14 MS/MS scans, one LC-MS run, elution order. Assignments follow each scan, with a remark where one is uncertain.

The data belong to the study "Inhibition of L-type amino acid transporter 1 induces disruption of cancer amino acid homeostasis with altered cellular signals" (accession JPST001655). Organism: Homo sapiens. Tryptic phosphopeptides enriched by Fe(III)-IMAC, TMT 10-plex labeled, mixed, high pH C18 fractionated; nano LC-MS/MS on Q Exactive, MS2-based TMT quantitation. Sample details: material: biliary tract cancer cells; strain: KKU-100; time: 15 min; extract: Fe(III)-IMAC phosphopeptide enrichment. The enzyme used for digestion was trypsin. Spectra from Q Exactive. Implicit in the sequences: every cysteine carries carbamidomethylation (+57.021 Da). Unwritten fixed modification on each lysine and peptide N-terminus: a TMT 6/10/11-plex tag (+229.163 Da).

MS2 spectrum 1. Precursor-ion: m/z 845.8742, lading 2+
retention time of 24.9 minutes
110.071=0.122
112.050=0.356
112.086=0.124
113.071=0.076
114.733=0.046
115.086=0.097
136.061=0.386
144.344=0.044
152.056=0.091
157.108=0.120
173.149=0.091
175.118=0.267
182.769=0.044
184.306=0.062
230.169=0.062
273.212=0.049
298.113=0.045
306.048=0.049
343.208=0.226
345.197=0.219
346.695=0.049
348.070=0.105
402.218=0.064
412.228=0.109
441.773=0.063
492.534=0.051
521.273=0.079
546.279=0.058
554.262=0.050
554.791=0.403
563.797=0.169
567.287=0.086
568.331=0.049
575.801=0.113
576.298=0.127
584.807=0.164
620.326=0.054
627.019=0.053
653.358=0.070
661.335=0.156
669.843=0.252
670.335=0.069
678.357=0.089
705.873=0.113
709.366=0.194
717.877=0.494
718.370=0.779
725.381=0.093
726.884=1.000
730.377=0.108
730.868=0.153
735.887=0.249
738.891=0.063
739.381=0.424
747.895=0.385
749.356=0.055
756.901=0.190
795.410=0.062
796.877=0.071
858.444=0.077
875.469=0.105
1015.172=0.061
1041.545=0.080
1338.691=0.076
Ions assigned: 175.118 -> y1, 343.208 -> y3, 345.197 -> b1, 112.086 -> imm(R-17), 110.071 -> imm(H), 157.108 -> y1-18, 412.228 -> y4-98, 678.357 -> b4-17, 858.444 -> b5, 796.877 -> precursor-98^2+, 402.218 -> b2, 230.169 -> tag ion, 568.331 -> y5-98
Peptide call: DGHRYS(ph)RS(ph)PAR 85%

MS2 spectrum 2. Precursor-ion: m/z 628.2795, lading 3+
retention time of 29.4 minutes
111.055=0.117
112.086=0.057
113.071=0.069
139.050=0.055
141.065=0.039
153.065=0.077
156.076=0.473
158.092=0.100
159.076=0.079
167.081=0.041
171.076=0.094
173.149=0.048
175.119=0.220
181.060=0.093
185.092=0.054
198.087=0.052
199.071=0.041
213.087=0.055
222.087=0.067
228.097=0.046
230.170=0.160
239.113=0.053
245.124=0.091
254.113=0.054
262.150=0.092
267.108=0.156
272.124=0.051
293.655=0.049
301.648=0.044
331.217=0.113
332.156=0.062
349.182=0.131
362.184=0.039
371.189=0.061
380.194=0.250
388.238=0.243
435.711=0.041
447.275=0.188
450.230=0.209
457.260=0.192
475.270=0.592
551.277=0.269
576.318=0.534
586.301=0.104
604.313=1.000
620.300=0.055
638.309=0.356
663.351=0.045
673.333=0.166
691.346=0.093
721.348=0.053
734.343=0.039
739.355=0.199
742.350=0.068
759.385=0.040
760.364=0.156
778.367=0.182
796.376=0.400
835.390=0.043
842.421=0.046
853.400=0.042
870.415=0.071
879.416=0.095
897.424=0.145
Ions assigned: 604.313 -> b4, 475.270 -> b3, 576.318 -> a4, 796.376 -> y8, 638.309 -> y6, 551.277 -> y5, 388.238 -> b2, 175.119 -> y1, 450.230 -> y4, 739.355 -> y7, 457.260 -> b3-18, 447.275 -> a3, 778.367 -> y8-18, 673.333 -> b5-18, 230.170 -> tag ion, 760.364 -> b6-98, 897.424 -> y9, 349.182 -> y3, 331.217 -> b1, 586.301 -> b4-18, 158.092 -> y1-17, 879.416 -> y9-18, 691.346 -> b5, 262.150 -> y2, 245.124 -> y2-17, 159.076 -> int(TG), 332.156 -> y3-17, 112.086 -> imm(R-17), 620.300 -> y6-18, 721.348 -> y7-18, 663.351 -> a5, 141.065 -> int(TG-18)
Peptide call: TGSESS(ph)QTGTSTTSSR 90%; TGSES(ph)SQTGTSTTSSR 5%

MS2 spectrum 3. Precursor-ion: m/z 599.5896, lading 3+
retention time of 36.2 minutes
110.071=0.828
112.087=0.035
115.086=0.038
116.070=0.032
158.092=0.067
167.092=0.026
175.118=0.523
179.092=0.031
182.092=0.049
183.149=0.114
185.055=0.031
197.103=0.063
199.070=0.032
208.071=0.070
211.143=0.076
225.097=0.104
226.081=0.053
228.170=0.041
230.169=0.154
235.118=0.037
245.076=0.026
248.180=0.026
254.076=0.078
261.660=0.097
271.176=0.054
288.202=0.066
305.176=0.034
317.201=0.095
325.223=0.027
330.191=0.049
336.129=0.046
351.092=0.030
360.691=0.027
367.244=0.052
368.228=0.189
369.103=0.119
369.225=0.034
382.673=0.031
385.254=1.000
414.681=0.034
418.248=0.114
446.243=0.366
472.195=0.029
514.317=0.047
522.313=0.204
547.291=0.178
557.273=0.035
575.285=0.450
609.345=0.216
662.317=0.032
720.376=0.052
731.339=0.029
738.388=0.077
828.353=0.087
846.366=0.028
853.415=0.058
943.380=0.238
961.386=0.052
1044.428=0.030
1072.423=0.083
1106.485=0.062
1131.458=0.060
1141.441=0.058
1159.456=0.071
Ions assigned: 385.254 -> y3, 110.071 -> imm(H), 175.118 -> y1, 575.285 -> b3, 446.243 -> b2, 609.345 -> y5, 522.313 -> y4, 368.228 -> y3-17, 547.291 -> a3, 230.169 -> tag ion, 183.149 -> int(PL-28), 418.248 -> a2, 225.097 -> int(SH), 261.660 -> y4^2+, 317.201 -> b1, 738.388 -> y6, 211.143 -> int(PL), 158.092 -> y1-17, 288.202 -> y2, 197.103 -> int(SH-28), 853.415 -> y7, 271.176 -> y2-17, 720.376 -> y6-18, 961.386 -> b7-98, 367.244 -> y3-18, 235.118 -> int(HP), 112.087 -> imm(R-17), 557.273 -> b3-18, 305.176 -> y5^2+, 662.317 -> b4, 731.339 -> b5-98, 846.366 -> b6-98, 360.691 -> y6-18^2+, 245.076 -> int(DE)
Peptide call: SEESS(ph)DDESHPLR 98%

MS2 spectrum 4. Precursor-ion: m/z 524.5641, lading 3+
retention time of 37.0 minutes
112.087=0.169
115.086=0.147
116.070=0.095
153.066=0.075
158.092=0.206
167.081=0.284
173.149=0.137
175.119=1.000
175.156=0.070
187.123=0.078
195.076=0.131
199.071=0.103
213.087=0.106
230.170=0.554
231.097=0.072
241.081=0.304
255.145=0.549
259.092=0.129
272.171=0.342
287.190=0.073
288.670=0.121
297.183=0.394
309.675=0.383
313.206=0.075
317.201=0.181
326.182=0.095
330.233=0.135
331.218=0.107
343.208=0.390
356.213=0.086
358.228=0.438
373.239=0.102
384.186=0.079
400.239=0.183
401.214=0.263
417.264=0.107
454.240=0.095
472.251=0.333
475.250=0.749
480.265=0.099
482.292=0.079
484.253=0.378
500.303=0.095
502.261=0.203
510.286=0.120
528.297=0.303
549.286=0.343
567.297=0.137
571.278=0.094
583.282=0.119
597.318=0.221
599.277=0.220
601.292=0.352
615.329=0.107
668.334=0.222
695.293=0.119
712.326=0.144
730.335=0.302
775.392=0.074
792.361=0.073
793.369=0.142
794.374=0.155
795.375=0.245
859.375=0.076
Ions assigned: 175.119 -> y1, 230.170 -> tag ion, 255.145 -> y2-17, 343.208 -> y3, 601.292 -> y5, 272.171 -> y2, 472.251 -> y4, 528.297 -> b3-98, 730.335 -> y6, 158.092 -> y1-17, 400.239 -> b2-98, 112.087 -> imm(R-17), 712.326 -> y6-18, 583.282 -> y5-18, 695.293 -> b4-18, 615.329 -> b4-98, 331.218 -> b1, 326.182 -> y3-17, 454.240 -> y4-18, 859.375 -> y7
Peptide call: TS(ph)QSEEEEAPR 95%

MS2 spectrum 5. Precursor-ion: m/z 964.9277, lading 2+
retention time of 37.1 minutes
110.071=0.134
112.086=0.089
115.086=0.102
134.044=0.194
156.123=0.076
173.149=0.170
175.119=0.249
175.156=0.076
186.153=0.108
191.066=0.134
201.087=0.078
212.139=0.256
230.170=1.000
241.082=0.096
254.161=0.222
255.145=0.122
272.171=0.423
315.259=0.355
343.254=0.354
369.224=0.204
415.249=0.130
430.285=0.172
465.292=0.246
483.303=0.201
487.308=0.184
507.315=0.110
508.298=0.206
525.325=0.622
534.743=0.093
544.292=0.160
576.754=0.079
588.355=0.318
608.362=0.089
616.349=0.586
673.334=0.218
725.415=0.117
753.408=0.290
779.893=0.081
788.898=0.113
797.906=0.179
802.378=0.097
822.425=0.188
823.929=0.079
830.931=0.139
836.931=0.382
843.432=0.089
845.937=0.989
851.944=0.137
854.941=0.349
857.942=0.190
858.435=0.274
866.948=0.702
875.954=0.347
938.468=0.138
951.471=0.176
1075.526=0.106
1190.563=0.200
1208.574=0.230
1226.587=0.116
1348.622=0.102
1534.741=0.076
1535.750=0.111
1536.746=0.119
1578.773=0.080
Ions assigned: 230.170 -> tag ion, 525.325 -> y4, 616.349 -> b4, 272.171 -> y2, 315.259 -> a1, 343.254 -> b1, 588.355 -> a4, 753.408 -> b5, 175.119 -> y1, 254.161 -> y2-18, 508.298 -> y4-17, 822.425 -> b6-18, 487.308 -> b3, 951.471 -> b7-18, 430.285 -> b2, 110.071 -> imm(H), 255.145 -> y2-17, 725.415 -> a5, 507.315 -> y4-18, 608.362 -> y5-98, 112.086 -> imm(R-17)
Peptide call: LSGEHSESS(ph)T(ph)PRPR 40%; LSGEHSES(ph)ST(ph)PRPR 35%; LSGEHS(ph)ESST(ph)PRPR 20%

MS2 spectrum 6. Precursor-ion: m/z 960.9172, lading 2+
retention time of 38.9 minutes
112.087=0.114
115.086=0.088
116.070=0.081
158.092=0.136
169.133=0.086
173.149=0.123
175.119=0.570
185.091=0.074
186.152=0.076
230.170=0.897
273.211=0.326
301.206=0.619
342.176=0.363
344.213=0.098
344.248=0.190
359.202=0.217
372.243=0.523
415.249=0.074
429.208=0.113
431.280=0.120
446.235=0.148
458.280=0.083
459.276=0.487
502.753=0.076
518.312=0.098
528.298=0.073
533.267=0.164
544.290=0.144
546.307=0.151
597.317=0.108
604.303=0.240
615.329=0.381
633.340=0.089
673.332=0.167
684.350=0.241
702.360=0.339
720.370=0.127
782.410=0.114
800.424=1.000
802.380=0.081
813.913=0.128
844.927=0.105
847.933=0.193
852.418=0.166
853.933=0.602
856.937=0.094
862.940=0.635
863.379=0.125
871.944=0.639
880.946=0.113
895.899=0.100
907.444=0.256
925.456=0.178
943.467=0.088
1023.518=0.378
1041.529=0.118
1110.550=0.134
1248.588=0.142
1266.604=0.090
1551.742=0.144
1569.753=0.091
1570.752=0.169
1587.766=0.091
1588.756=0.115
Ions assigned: 800.424 -> y8, 230.170 -> tag ion, 301.206 -> b1, 175.119 -> y1, 372.243 -> b2, 459.276 -> b3, 615.329 -> b5-18, 1023.518 -> y11-98, 342.176 -> y3-17, 702.360 -> b6-98, 273.211 -> a1, 604.303 -> y6, 359.202 -> y3, 344.248 -> a2, 533.267 -> y5, 546.307 -> b4, 446.235 -> y4, 158.092 -> y1-17, 431.280 -> a3, 782.410 -> y8-18, 112.087 -> imm(R-17), 429.208 -> y4-17, 518.312 -> a4, 633.340 -> b5, 185.091 -> int(SP), 528.298 -> b4-18
Peptide call: AASSSS(ph)PGS(ph)PVASSPSR 70%; AASSS(ph)SPGS(ph)PVASSPSR 25%

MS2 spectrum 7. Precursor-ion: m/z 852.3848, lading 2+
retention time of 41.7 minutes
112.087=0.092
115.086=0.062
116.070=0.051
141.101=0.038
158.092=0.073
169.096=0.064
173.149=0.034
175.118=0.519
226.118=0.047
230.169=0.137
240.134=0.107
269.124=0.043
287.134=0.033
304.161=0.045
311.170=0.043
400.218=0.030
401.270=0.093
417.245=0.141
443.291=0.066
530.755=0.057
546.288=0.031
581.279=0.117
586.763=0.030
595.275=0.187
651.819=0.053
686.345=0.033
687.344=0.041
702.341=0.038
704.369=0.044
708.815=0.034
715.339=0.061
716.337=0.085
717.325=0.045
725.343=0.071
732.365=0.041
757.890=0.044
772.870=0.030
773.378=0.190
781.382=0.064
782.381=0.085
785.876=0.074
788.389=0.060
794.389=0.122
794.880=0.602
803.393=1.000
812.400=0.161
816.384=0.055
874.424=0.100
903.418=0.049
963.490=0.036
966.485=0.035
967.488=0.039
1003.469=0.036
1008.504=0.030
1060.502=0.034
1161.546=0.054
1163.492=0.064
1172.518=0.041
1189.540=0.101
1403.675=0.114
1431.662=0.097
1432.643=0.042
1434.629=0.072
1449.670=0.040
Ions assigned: 803.393 -> precursor-98^2+, 175.118 -> y1, 773.378 -> y7-98, 595.275 -> b9-98^2+, 417.245 -> y3, 230.169 -> tag ion, 1189.540 -> b9-98, 874.424 -> y8-98, 1431.662 -> b11-98, 112.087 -> imm(R-17), 716.337 -> b11-98^2+, 158.092 -> y1-17, 443.291 -> b2, 1163.492 -> y10-98, 715.339 -> b4-17, 530.755 -> b8-98^2+, 816.384 -> b5-17, 651.819 -> b10-98^2+, 903.418 -> b6-17, 304.161 -> y2, 704.369 -> a4, 732.365 -> b4, 1003.469 -> y9-98, 1060.502 -> b8-98, 686.345 -> y6-98, 287.134 -> y2-17, 546.288 -> y4, 400.218 -> y3-17
Peptide call: GRCETSAS(ph)ELER 90%; GRCETS(ph)ASELER 10%

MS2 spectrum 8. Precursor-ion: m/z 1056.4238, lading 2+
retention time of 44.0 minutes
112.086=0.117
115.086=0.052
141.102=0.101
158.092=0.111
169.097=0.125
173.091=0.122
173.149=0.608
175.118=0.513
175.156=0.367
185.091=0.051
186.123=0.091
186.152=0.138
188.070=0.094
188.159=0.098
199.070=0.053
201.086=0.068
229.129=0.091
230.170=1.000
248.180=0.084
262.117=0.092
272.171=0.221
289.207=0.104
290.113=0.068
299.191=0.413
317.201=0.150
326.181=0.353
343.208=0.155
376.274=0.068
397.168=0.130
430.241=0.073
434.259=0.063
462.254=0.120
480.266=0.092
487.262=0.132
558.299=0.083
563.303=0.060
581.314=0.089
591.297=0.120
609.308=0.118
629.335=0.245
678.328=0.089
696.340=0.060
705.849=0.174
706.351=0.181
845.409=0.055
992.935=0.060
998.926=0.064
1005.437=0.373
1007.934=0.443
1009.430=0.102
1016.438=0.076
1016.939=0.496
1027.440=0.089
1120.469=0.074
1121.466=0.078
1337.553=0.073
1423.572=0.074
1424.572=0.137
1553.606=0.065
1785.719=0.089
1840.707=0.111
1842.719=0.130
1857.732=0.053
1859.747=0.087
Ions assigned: 230.170 -> tag ion, 175.118 -> y1, 1005.437 -> y10, 326.181 -> y3-17, 629.335 -> y7, 343.208 -> y3, 317.201 -> b1, 487.262 -> y5, 591.297 -> b3-18, 462.254 -> b2-18, 609.308 -> b3, 112.086 -> imm(R-17), 158.092 -> y1-17, 289.207 -> a1, 1009.430 -> b7-98, 480.266 -> b2, 229.129 -> y2-17, 581.314 -> a3, 678.328 -> b4-18, 558.299 -> y6, 1121.466 -> y11 isotope, 1120.469 -> y11, 430.241 -> y4, 696.340 -> b4, 845.409 -> y9
Peptide call: SYESS(ph)EDCSEAAGSPAR 55%; S(ph)YESSEDCSEAAGSPAR 40%; SYES(ph)SEDCSEAAGSPAR 5%

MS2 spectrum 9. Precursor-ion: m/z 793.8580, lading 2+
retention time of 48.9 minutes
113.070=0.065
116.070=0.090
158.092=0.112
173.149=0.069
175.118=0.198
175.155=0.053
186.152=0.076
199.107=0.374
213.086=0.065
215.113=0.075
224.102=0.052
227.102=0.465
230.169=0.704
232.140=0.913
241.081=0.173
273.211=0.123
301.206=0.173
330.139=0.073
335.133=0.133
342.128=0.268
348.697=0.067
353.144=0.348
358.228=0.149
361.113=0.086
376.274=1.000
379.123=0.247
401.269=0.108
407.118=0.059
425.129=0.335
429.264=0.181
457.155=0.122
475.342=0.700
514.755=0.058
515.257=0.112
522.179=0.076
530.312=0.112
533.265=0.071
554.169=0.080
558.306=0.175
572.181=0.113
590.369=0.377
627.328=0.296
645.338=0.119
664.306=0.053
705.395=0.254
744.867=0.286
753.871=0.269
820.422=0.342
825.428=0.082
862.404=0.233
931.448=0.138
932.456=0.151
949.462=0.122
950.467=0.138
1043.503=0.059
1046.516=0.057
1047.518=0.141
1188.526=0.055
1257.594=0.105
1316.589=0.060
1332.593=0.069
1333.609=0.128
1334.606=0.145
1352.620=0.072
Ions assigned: 232.140 -> y2, 230.169 -> tag ion, 627.328 -> b5-98, 744.867 -> precursor-98^2+, 862.404 -> y8, 175.118 -> y1, 429.264 -> b3, 558.306 -> b4, 301.206 -> b1, 358.228 -> b2, 273.211 -> a1, 515.257 -> y5-18, 530.312 -> a4, 158.092 -> y1-17, 401.269 -> a3, 1257.594 -> b11-98, 825.428 -> b7-98, 215.113 -> y2-17, 330.139 -> y3-17, 533.265 -> y5, 1043.503 -> b9-98, 1188.526 -> y12-98, 664.306 -> y6
Peptide call: AGAES(ph)PTMSVDGR 95%

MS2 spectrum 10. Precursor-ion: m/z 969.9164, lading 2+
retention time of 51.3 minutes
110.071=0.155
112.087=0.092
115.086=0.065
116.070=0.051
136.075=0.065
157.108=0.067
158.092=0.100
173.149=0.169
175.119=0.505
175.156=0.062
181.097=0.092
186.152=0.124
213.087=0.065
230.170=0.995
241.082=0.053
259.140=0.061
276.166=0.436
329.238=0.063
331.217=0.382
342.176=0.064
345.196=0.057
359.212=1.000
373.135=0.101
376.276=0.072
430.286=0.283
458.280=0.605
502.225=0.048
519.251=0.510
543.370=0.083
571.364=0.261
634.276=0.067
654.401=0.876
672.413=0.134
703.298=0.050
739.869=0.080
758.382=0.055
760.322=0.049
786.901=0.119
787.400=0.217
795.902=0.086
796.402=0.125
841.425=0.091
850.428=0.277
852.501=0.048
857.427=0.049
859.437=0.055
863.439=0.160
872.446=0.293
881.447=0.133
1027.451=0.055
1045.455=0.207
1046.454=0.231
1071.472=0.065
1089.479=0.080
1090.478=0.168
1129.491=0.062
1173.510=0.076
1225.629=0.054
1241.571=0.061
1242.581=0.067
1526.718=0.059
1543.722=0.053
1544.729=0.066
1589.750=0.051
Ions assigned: 359.212 -> b1, 230.170 -> tag ion, 654.401 -> b4-98, 458.280 -> b2, 519.251 -> y4, 175.119 -> y1, 276.166 -> y2, 331.217 -> a1, 430.286 -> a2, 571.364 -> b3, 158.092 -> y1-17, 112.087 -> imm(R-17), 543.370 -> a3, 1089.479 -> y10-98, 634.276 -> y5, 157.108 -> y1-18, 259.140 -> y2-17, 703.298 -> y6-98, 852.501 -> b6-98, 502.225 -> y4-17
Peptide call: EVLT(ph)PTSTS(ph)DNETR 30%; EVLTPTST(ph)S(ph)DNETR 20%; EVLTPT(ph)STS(ph)DNETR 20%; EVLTPTS(ph)TS(ph)DNETR 15%

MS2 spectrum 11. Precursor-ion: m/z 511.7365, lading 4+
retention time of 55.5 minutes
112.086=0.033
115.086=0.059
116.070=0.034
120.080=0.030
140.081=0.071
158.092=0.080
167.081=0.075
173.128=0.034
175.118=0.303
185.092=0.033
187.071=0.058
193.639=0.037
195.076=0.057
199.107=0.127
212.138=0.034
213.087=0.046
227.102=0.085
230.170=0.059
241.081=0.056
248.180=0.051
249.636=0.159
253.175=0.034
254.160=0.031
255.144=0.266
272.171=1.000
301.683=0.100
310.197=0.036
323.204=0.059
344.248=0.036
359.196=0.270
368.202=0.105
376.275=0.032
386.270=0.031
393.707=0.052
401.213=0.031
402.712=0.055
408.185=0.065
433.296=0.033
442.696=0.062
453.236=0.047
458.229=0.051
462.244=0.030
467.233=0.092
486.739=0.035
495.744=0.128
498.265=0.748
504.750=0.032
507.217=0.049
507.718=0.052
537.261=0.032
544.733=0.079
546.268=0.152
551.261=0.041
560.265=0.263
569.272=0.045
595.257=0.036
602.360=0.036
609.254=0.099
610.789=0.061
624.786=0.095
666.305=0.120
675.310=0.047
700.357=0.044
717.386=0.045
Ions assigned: 272.171 -> y2, 498.265 -> y4, 175.118 -> y1, 359.196 -> b4-98^2+, 255.144 -> y2-17, 560.265 -> b8-98^2+, 249.636 -> y4^2+, 495.744 -> b7-98^2+, 199.107 -> int(PE-28), 301.683 -> b3-98^2+, 609.254 -> b8^2+, 624.786 -> b9-98^2+, 467.233 -> b6-98^2+, 227.102 -> int(PE), 158.092 -> y1-17, 544.733 -> b7^2+, 408.185 -> b4^2+, 442.696 -> b5-18^2+, 230.170 -> tag ion, 187.071 -> int(EG), 402.712 -> b5-98^2+, 507.718 -> b6-18^2+ isotope, 507.217 -> b6-18^2+, 675.310 -> b10-98^2+, 717.386 -> b4-98, 193.639 -> b1^2+, 602.360 -> b3-98, 112.086 -> imm(R-17), 254.160 -> y2-18, 401.213 -> y3, 386.270 -> b1, 120.080 -> imm(F)
Peptide call: RFS(ph)DSEGEETVPEPR 98%

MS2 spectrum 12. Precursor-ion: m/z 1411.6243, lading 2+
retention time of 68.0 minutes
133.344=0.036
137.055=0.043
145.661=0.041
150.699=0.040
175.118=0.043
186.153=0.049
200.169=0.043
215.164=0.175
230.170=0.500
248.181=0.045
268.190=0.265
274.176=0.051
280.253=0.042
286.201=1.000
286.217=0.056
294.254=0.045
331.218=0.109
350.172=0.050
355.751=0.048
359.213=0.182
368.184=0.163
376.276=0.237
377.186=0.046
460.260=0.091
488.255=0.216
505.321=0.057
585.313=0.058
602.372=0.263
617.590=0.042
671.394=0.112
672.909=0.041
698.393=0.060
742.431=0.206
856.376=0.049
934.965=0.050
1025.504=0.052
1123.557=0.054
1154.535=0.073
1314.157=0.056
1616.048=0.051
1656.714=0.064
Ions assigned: 230.170 -> tag ion, 602.372 -> y3, 376.276 -> y1, 488.255 -> b2, 742.431 -> y5-98, 359.213 -> b1, 671.394 -> y4-98, 331.218 -> a1, 460.260 -> a2, 1154.535 -> b8-98, 698.393 -> b4, 585.313 -> b3, 505.321 -> y2, 1025.504 -> b7-98
Peptide call: EEPLS(ph)EEEPCTSTAIAS(ph)PEK 90%

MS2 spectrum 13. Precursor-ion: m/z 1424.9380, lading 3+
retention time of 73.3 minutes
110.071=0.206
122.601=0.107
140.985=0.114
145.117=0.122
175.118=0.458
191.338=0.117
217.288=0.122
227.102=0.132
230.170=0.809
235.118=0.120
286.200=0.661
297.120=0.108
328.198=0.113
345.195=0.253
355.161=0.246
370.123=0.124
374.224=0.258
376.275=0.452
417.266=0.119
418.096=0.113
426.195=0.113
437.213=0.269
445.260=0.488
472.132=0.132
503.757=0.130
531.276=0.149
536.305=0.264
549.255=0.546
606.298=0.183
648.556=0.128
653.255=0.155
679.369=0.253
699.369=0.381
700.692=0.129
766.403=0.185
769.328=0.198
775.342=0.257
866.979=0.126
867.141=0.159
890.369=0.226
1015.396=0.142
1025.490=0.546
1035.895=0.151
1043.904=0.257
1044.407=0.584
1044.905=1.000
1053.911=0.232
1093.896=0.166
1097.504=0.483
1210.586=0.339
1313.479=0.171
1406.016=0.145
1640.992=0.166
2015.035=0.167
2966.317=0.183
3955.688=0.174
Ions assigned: 230.170 -> tag ion, 549.255 -> b9^2+, 1025.490 -> y6, 445.260 -> b3, 1097.504 -> b9, 376.275 -> y1, 699.369 -> y3, 1210.586 -> b10, 536.305 -> y2, 374.224 -> b2, 679.369 -> b5, 355.161 -> int(PEQ), 110.071 -> imm(H), 766.403 -> b6, 653.255 -> int(PHSESD), 417.266 -> a3
Peptide call: GSAPHSESDLPEQEEEILGS(ph)DDDEQEDPNDYCK 90%

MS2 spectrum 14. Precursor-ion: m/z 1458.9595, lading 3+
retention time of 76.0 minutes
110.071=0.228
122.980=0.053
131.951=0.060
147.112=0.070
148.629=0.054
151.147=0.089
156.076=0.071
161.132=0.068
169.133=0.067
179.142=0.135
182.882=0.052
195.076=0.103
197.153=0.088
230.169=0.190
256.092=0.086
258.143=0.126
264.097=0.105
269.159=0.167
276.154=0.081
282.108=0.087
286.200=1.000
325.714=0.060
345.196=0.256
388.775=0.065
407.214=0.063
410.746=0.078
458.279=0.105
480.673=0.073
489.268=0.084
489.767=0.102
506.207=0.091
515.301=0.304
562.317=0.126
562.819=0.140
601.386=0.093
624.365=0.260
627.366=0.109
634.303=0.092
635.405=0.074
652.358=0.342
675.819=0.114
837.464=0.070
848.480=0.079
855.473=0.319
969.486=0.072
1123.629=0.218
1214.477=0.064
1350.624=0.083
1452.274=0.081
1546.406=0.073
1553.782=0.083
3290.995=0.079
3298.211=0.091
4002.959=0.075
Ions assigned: 652.358 -> b4, 855.473 -> int(PGKDLD), 515.301 -> b3, 624.365 -> a4, 345.196 -> b1, 110.071 -> imm(H), 1123.629 -> y8, 230.169 -> tag ion, 269.159 -> y2, 562.819 -> y8^2+ isotope, 562.317 -> y8^2+, 675.819 -> b10^2+, 627.366 -> int(DPGK), 458.279 -> b2, 489.767 -> b7^2+ isotope, 489.268 -> b7^2+, 1350.624 -> b10, 848.480 -> b6
Peptide call: DLGHPVEEEDELESGDQEDEDDES(ph)EDPGKDLDHI 50%; DLGHPVEEEDELES(ph)GDQEDEDDESEDPGKDLDHI 40%